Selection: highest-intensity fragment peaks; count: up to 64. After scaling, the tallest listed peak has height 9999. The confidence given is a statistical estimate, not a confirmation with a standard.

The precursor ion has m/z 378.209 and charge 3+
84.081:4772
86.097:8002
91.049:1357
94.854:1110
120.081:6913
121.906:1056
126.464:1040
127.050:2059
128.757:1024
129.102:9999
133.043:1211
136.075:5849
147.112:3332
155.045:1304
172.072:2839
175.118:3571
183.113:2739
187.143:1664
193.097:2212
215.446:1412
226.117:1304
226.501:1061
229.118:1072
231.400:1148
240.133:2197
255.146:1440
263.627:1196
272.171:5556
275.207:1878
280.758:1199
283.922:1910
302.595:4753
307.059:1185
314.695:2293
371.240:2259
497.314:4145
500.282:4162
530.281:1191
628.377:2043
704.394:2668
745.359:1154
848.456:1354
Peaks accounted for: 84.081 (imm. K-17) | 86.097 (imm. L/I) | 136.075 (imm. Y) | 155.045 (b2-17) | 172.072 (b2) | 175.118 (y1) | 255.146 (y2-17) | 272.171 (y2) | 314.695 (y5(2+)) | 371.240 (y3) | 500.282 (y4) | 628.377 (y5) | 745.359 (b7-17) | 848.456 (y7)
Peptide: GNIGYKEVPR
Match probability: 99%
Lower-ranked matches: none
Molecular formula: C50H81N15O15; Share of listed intensity explained: 42%; Bond coverage: 7 of 9; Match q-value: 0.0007; Protein: Fatty acid synthase subunit alpha (ASPBRDRAFT_205359, A0A1L9UUG5); Residues: 503-512; Measured neutral mass: 1131.605 Da

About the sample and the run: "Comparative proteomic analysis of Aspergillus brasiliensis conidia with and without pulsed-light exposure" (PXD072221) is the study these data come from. Organism: Aspergillus brasiliensis CBS 101740. Proteolysis was carried out with trypsin. Spectrometer: Q Exactive HF.